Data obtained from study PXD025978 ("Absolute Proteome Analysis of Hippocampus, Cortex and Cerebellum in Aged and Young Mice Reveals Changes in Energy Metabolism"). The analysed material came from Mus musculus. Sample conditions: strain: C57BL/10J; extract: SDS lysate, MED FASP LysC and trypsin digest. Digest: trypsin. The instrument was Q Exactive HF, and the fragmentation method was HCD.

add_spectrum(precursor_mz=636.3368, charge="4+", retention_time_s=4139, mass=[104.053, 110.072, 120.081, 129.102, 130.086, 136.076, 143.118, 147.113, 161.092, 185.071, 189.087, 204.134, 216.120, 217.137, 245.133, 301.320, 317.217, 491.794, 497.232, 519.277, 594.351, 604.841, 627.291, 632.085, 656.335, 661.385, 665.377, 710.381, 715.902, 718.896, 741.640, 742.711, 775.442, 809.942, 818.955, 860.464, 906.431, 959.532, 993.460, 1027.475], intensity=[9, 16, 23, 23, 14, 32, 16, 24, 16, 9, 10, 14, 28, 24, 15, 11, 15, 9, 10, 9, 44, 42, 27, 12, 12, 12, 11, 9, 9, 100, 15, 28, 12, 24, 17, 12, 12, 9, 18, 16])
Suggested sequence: RLLGLRGESPELDLSYSHSDLGK
Assignment confidence: 99%
Could also be: none close
PTMs: none
Precursor mass error: -0.2 ppm
Source protein: Myelin-associated glycoprotein (Mag, P20917)
Protein positions: 583-605
Assigned peaks:
mz,ion
110.072,imm(H)
129.102,y1-H2O
130.086,y1-NH3
136.076,imm(Y)
147.113,y1
204.134,y2
317.217,y3
491.794,b9++
497.232,y9++
519.277,y5
604.841,b11++
632.085,precursor-NH3++++
656.335,y6
661.385,b12++
710.381,b13-NH3++
718.896,b13++
742.711,b20+++
775.442,b14++
809.942,b15-H2O++
818.955,b15++
906.431,y8
993.460,y9